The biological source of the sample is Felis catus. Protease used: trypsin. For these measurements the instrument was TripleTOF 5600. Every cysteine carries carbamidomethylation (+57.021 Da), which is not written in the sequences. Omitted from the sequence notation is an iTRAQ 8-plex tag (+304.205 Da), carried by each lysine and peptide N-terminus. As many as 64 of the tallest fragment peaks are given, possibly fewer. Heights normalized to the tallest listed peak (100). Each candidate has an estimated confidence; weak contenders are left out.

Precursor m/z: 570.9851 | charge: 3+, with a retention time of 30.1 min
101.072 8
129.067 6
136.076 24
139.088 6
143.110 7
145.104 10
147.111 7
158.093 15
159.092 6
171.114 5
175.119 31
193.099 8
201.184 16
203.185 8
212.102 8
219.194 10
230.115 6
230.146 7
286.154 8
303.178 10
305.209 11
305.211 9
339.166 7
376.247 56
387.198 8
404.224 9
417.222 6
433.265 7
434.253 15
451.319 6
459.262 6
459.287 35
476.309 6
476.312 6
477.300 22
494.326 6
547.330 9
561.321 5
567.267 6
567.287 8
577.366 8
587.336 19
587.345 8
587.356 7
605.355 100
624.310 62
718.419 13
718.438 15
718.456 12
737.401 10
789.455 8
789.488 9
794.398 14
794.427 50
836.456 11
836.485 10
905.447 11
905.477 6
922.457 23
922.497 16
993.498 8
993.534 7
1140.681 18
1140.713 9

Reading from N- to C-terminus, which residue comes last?
Arginine, symbol R.

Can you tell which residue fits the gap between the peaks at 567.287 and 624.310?
The difference is 57.023, which corresponds to glycine (G), residue mass 57.021.

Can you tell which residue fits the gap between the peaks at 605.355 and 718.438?
Taking the difference yields 113.083, in agreement with leucine or isoleucine (L/I), residue mass 113.084.

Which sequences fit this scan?
  ATQLAQGLGYTGAR (0.99)

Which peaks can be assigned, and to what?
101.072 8 immonium Q
129.067 6 int(GA)
136.076 24 immonium Y
139.088 6 n/a
143.110 7 n/a
145.104 10 n/a
147.111 7 n/a
158.093 15 y_1-NH3
159.092 6 n/a
171.114 5 int(GL)
175.119 31 y_1
193.099 8 n/a
201.184 16 n/a
203.185 8 n/a
212.102 8 int(TQ-H2O)
219.194 10 n/a
230.115 6 int(TQ)
230.146 7 n/a
286.154 8 y_3-NH3
303.178 10 y_3
305.209 11 n/a
305.211 9 intact tag
339.166 7 n/a
376.247 56 b_1
387.198 8 y_4-NH3
404.224 9 y_4
417.222 6 n/a
433.265 7 n/a
434.253 15 n/a
451.319 6 n/a
459.262 6 n/a
459.287 35 b_2-H2O
476.309 6 n/a
476.312 6 n/a
477.300 22 b_2
494.326 6 n/a
547.330 9 n/a
561.321 5 n/a
567.267 6 n/a
567.287 8 y_5
577.366 8 a_3
587.336 19 n/a
587.345 8 b_3-H2O
587.356 7 n/a
605.355 100 b_3
624.310 62 y_6
718.419 13 n/a
718.438 15 b_4
718.456 12 n/a
737.401 10 y_7
789.455 8 n/a
789.488 9 b_5
794.398 14 n/a
794.427 50 y_8
836.456 11 n/a
836.485 10 n/a
905.447 11 y_9-NH3
905.477 6 n/a
922.457 23 y_9
922.497 16 n/a
993.498 8 y_10
993.534 7 n/a
1140.681 18 n/a
1140.713 9 n/a